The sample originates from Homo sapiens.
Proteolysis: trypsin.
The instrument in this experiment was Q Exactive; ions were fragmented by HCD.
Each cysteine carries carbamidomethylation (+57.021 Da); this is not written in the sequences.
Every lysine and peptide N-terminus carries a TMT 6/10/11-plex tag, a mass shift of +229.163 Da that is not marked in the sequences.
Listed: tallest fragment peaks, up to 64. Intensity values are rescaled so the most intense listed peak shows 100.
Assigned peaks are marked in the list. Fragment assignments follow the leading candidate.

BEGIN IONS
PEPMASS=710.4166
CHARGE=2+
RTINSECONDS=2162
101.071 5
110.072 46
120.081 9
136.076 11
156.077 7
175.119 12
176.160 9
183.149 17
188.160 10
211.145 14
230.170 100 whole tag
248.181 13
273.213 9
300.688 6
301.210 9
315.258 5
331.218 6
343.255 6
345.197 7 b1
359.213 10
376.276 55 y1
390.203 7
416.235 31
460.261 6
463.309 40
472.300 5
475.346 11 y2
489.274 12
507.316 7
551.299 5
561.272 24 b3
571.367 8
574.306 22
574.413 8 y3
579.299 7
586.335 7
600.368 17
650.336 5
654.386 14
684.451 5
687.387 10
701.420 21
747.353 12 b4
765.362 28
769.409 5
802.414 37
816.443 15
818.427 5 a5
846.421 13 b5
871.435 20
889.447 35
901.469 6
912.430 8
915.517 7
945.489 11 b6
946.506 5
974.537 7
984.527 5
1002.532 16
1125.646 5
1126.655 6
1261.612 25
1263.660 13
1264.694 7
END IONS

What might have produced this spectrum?
DTDWVVVK [high, 99%]
Likely interfering peptide: ETNLDSLPLVDTHSK [z=3] - b2 (460.261); y2 (463.309); b3 (574.306); y3 (600.368); b4 (687.387); y4 (701.420); b5 (802.414); y5 (816.443); b6 (889.447); y6 (915.517); b7 (1002.532); y8 (1125.646)